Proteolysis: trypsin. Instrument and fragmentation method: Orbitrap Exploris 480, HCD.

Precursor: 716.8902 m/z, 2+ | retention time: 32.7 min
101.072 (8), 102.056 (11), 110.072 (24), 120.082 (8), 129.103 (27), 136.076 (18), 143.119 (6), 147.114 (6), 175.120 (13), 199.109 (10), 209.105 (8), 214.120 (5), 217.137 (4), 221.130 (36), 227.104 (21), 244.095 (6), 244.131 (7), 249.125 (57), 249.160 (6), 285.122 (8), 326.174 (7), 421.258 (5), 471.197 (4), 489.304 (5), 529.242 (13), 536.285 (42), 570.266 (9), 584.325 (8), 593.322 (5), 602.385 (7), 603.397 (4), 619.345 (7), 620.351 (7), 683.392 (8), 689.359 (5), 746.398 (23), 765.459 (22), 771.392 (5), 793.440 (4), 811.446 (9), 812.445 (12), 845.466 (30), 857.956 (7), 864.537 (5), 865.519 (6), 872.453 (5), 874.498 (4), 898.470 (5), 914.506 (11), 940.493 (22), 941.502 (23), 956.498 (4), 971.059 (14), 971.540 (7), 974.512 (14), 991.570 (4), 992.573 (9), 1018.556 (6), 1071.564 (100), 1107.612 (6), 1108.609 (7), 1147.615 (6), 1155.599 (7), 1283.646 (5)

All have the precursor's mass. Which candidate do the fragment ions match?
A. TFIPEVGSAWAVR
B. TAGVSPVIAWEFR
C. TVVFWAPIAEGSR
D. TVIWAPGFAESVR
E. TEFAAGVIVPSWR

A, which is TFIPEVGSAWAVR.

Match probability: 0.99
Labelled peaks:
y_1+	175.120
y_7+	746.398
y_8+	845.466
y_9+	974.512
y_10+	1071.564
y_10++	536.285
b_2+	249.125
y_9-H2O+	956.498
a_2+	221.130
internal PE-CO	199.109
internal PE	227.104
internal VGS	244.131
internal PEV	326.174
imm. E	102.056
imm. F	120.082
Another precursor seems to contribute: GLLHYVGAEVDQVYLDKVK, charge 3, m/z 716.06; its peaks: y_1+ 147.114, b_4+ 421.258, y_4+ 489.304, b_5+ 584.325, b_6+ 683.392, y_6+ 765.459, b_8+ 811.446, b_9+ 940.493, y_9+ 1107.612